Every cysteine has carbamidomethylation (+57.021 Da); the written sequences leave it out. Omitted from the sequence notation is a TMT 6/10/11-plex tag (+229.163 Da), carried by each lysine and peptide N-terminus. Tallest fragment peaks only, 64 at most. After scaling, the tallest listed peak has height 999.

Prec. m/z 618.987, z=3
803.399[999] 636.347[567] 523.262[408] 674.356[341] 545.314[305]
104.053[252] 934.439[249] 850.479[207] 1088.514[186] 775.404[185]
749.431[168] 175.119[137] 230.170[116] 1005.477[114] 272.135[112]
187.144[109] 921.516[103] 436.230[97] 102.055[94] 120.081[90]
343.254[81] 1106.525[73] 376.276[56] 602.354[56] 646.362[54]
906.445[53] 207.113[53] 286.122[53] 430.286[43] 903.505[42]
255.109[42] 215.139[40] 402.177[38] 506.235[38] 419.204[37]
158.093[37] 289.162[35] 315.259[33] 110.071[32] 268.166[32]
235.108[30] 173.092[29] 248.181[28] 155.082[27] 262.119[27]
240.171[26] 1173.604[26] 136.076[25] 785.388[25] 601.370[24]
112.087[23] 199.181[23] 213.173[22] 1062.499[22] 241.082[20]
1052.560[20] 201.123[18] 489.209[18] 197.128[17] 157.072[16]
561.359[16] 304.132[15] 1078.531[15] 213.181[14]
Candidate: LSDEEMATILSFNR
Match confidence: secure, 99%
Competing matches: none
Modifications: only the fixed ones
Elemental formula: C77[13C]4H132N19[15N]O27S
Theoretical neutral mass: 1853.9396 Da
Cleavages seen: 13 of 13
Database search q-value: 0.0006
Precursor neutral mass: 1853.939 Da
Order not fixed by the main ion series: none
Identified fragments: 175.119 (y1 +R); 289.162 (y2 +N); 436.230 (y3 +F); 523.262 (y4 +S); 636.347 (y5 +L); 749.431 (y6 +I); 850.479 (y7 +T); 921.516 (y8 +A); 1052.560 (y9 +M); 343.254 (b1 +L); 430.286 (b2 +S); 545.314 (b3 +D); 674.356 (b4 +E); 803.399 (b5 +E); 934.439 (b6 +M); 1005.477 (b7 +A); 1106.525 (b8 +T); 158.093 (y1-NH3); 272.135 (y2-NH3); 419.204 (y3-NH3); 506.235 (y4-NH3); 903.505 (y8-H2O); 785.388 (b5-H2O); 1088.514 (b8-H2O); 315.259 (a1); 646.362 (a4); 775.404 (a5); 906.445 (a6); 1078.531 (a8); 155.082 (int AT-H2O); 173.092 (int AT); 187.144 (int TI-CO); 197.128 (int TI-H2O); 201.123 (int LS); 207.113 (int SF-CO); 215.139 (int TI); 235.108 (int SF); 262.119 (int FN); 286.122 (int MAT-H2O); 304.132 (int MAT); 102.055 (E immonium); 104.053 (M immonium); 112.087 (R-NH3 immonium); 120.081 (F immonium); 230.170 (cleaved tag)

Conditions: The material is from Homo sapiens. Enzymatic digestion was performed using trypsin. The instrument used was Q Exactive HF-X. Fragments with a clear isotope pattern were recalculated as singly charged ions.